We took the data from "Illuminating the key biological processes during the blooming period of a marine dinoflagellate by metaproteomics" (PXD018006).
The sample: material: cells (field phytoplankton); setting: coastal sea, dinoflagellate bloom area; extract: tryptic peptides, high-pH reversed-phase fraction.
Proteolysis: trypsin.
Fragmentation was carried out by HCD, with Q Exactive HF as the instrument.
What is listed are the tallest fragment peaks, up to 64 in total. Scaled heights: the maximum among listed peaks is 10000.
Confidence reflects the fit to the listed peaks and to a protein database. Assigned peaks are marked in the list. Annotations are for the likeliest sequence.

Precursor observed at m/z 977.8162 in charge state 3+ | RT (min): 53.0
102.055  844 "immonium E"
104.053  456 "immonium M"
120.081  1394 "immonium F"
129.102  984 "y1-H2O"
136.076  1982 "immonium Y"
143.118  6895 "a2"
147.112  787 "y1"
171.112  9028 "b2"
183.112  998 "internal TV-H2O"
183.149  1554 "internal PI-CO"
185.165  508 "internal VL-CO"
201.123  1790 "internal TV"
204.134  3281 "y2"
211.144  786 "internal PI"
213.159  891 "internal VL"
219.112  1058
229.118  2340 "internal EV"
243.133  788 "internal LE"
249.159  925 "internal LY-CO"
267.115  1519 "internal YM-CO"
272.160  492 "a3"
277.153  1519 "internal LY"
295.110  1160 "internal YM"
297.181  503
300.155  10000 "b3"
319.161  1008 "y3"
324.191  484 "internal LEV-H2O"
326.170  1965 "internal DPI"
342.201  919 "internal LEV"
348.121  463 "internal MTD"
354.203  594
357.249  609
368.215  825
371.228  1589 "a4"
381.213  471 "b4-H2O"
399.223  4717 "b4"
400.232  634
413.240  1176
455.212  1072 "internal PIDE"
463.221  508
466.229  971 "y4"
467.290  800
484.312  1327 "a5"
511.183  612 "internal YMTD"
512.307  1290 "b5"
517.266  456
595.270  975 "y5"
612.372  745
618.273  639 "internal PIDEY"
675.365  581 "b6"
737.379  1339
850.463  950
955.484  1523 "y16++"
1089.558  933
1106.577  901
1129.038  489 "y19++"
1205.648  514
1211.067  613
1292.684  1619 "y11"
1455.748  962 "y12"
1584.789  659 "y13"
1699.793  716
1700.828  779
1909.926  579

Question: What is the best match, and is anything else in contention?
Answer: {"GLEVLYMTDPIDEYTVQQLKEFDGK": "firm"}

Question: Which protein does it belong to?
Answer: Histidine kinase/HSP90-like ATPase domain-containing protein (PCOR1329_LOCUS13902, A0ABN9QPX7, Prorocentrum cordatum), residues 494 to 518; the same sequence is also encoded elsewhere (other genes: 2).

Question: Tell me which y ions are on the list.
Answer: y1, y2, y3, y4, y5, y11, y12, y13, y16 and y19.

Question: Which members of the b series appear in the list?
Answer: b2, b3, b4, b5 and b6.

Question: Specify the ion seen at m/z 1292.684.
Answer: What appears at m/z 1292.684 is y11, namely the last 11 residues (TVQQLKEFDGK), charge 1+.